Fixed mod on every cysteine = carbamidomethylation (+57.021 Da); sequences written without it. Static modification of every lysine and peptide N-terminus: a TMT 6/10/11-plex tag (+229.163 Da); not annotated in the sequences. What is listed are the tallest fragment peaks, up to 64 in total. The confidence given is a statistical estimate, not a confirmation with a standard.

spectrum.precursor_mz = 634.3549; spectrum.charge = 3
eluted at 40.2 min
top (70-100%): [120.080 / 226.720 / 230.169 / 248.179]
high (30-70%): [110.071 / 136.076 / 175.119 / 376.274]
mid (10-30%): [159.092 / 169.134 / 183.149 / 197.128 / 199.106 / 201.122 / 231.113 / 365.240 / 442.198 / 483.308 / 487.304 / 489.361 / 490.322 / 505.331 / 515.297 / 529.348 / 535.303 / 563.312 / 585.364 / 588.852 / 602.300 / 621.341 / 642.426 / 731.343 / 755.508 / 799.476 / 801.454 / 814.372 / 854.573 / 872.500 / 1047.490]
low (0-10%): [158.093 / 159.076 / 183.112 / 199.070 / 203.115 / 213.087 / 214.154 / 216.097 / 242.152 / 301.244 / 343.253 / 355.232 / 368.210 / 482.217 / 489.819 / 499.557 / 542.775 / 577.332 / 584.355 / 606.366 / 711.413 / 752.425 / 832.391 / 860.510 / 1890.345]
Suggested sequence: EQDETSQVLIQILR
Posterior probability: 99%
Chemical formula: C79[13C]4H142N21[15N]O28
Mass error: -2.1 ppm
Bond coverage: 8 of 13
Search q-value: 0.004
Order taken from the database: E1-D3, S6-Q7, Q11-L13
Ion assignments: 175.119 [y1], 529.348 [y4], 642.426 [y5], 755.508 [y6], 854.573 [y7], 602.300 [b3], 731.343 [b4], 832.391 [b5], 1047.490 [b7], 158.093 [y1-NH3], 483.308 [y8-NH3++], 814.372 [b5-H2O], 230.169 [tag ion]

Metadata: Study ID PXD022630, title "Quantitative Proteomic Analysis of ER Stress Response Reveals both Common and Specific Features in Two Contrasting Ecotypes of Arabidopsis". In terms of species, the sample is from Arabidopsis thaliana. The sample: material: whole seedlings. The peptides result from digestion with trypsin. The fragmentation method was HCD, and the measurements were made on Q Exactive.